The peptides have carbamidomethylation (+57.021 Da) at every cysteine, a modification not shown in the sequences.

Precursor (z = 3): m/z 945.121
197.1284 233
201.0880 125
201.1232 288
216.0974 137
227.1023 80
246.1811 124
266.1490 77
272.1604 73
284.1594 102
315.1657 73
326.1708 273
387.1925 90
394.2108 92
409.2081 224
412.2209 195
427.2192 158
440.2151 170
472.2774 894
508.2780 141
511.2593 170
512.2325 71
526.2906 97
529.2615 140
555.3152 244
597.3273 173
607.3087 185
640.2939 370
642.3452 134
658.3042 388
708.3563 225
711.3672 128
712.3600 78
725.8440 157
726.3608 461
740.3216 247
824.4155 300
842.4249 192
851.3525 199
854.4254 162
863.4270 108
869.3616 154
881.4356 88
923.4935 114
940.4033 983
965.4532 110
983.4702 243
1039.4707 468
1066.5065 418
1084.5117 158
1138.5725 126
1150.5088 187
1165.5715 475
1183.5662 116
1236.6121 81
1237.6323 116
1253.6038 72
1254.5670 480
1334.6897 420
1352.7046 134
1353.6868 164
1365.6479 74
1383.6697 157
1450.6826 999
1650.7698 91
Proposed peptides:
1. TVADAAEPVETVAEPVSQVAEST[Phospho]PEVK: strong
Modified residues: phosphorylation on T23 | Molecular formula: C118H194N29O49P | Calculated monoisotopic mass: 2832.3318 Da | Intensity explained: 75% | Bonds covered: 16 of 26 | Observed mass: 2832.341 Da | Order taken from the database: T1-V2, D4-A6, P8-V9, A13-E14, P15-V16, S17-Q18, S22-T23, P24-E25, V26-K27
Assignments:
| m/z | ion |
|---|---|
| 1450.6826 | y13 |
| 940.4033 | y8 |
| 472.2774 | y4 |
| 1254.5670 | y11 |
| 1165.5715 | b12-H2O |
| 1039.4707 | y9 |
| 1066.5065 | b11-H2O |
| 658.3042 | b7 |
| 640.2939 | b7-H2O |
| 201.1232 | b2 |
| 326.1708 | internal-EPV |
| 740.3216 | y6 |
| 555.3152 | y5-H3PO4 |
| 983.4702 | b10 |
| 197.1284 | internal-PV |
| 851.3525 | y7-H2O |
| 412.2209 | internal-PVSQ |
| 842.4249 | y8-H3PO4 |
| 1150.5088 | y10-NH3 |
| 597.3273 | internal-PVETVA |
| 440.2151 | b5-H2O |
| 854.4254 | b9 |
| 427.2192 | internal-PVET |
| 1084.5117 | b11 |
| 725.8440 | y13++ |
| 1383.6697 | b14 |
| 869.3616 | y7 |
| 529.2615 | b6 |
| 216.0974 | internal-SQ |
| 642.3452 | y6-H3PO4 |
| 1352.7046 | y13-H3PO4 |
| 201.0880 | internal-AE |
| 246.1811 | y2 |
| 965.4532 | b10-H2O |
| 284.1594 | internal-PVS |
| 526.2906 | internal-PVETV |
| 1650.7698 | y15 |
| 1236.6121 | b13-H2O |
| 227.1023 | internal-EP |
| 266.1490 | internal-PVS-H2O |
| 1365.6479 | b14-H2O |
| 315.1657 | internal-VSQ |
| 272.1604 | b3 |

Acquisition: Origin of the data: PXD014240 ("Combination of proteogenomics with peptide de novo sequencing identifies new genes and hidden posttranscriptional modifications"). Organism(s): Sordaria macrospora. Experimental condition: strain: R19027 (wild type); genotype: wild type; genome: PRJNA391581; material: mycelium; time: 7 days; medium: BMM liquid medium; method: trypsin digestion, pH 8. Proteolysis was carried out with trypsin.